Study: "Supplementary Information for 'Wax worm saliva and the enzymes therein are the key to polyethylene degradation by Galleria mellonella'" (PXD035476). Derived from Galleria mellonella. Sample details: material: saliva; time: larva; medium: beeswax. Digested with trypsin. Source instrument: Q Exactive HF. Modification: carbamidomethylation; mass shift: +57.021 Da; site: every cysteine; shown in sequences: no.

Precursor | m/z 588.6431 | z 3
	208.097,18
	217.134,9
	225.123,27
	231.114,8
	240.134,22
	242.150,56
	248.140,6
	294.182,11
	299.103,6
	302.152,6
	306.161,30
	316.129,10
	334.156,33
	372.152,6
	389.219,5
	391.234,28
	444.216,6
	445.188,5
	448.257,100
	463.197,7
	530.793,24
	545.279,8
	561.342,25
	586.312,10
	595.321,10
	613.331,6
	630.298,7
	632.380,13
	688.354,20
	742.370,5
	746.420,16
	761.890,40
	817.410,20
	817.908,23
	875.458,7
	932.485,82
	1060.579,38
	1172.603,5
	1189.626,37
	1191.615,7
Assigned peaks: 294.18 y2 +FK, 391.23 y3 +P, 448.26 y4 +G, 561.34 y5 +I, 632.38 y6 +A, 746.42 y7 +N, 875.46 y8 +E, 932.49 y9 +G, 1060.58 y10 +K, 530.79 y10++, 1189.63 y11 +E, 595.32 y11++, 688.35 y12++ +W, 761.89 y13++ +F, 242.15 b2 +LQ, 389.22 b3 +F, 1172.60 y11-NH3, 586.31 y11-H2O++, 817.41 y14-NH3++, 225.12 b2-NH3, 302.15 int. GPF, 306.16 int. FW-CO, 316.13 int. WE, 334.16 int. FW, 372.15 int. GENA, 445.19 int. FWE-H2O, 463.20 int. FWE, 817.91 y14-NH3++ 13C
Best candidate: LQFWEKGENAIGPFK
Estimated confidence: 0.99
Molecular formula: C84H122N20O22 | Error: +1.8 ppm | Bond coverage: 12 of 14 | Protein match: Arylphorin-like (LOC113516215, A0ABM3N0F0) | Residues: 245-259 | Species: Galleria mellonella